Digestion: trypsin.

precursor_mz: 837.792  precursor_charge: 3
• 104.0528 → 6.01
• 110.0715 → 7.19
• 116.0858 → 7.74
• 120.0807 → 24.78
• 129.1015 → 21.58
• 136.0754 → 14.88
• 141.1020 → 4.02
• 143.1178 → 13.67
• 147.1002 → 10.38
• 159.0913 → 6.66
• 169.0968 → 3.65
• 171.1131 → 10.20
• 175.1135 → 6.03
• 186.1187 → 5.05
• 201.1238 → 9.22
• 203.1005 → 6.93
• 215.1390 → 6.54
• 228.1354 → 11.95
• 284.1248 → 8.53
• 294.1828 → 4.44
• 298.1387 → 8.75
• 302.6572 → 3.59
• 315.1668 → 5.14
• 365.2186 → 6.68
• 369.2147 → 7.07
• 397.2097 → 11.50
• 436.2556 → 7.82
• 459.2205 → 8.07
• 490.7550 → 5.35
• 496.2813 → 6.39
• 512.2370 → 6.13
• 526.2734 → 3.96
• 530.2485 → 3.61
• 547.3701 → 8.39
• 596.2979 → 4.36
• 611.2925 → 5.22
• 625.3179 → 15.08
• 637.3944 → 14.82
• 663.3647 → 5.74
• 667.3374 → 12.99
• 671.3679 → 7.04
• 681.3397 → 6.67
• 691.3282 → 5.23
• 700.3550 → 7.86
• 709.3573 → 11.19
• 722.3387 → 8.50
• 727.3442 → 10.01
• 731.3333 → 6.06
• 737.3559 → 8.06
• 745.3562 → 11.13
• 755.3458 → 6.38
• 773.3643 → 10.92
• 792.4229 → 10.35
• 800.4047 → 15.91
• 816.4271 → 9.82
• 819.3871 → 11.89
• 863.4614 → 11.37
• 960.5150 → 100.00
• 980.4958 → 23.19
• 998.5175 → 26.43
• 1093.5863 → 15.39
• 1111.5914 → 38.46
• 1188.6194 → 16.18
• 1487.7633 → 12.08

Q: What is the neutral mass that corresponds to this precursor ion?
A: 2510.354 Da, the result of (m/z minus 1.00728) times 3.

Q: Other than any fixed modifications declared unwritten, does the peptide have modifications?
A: No modifications to list.

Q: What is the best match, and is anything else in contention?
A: KSVQLDEPTLVLDLPAEVQAAFK, probability 0.99

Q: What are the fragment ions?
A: y9 = 960.5150; b10 = 1111.5914; b9 = 998.5175; immonium F = 120.0807; b9-H2O = 980.4958; y1-H2O = 129.1015; y11 = 1188.6194; b7 = 800.4047; b10-H2O = 1093.5863; internal-VQ = 228.1354; internal-DLPA = 397.2097; y8 = 863.4614; y7 = 792.4229; internal-PAE = 298.1387; y4 = 436.2556; b6 = 671.3679; y3 = 365.2186; internal-TL = 215.1390; b9-H2O 2+ = 490.7550; internal-SVQ = 315.1668; y2 = 294.1828; internal-PA-CO = 141.1020; internal-PA = 169.0968

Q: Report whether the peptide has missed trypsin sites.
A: Missed cleavage count: 1; located after K1.

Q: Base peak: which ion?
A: The peak at m/z 960.5150 comes from y9, that is, the last 9 residues (PAEVQAAFK), charge 1+.

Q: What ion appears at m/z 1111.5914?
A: The identity of the m/z 1111.5914 peak is b10: the first 10 residues (KSVQLDEPTL), charge 1+.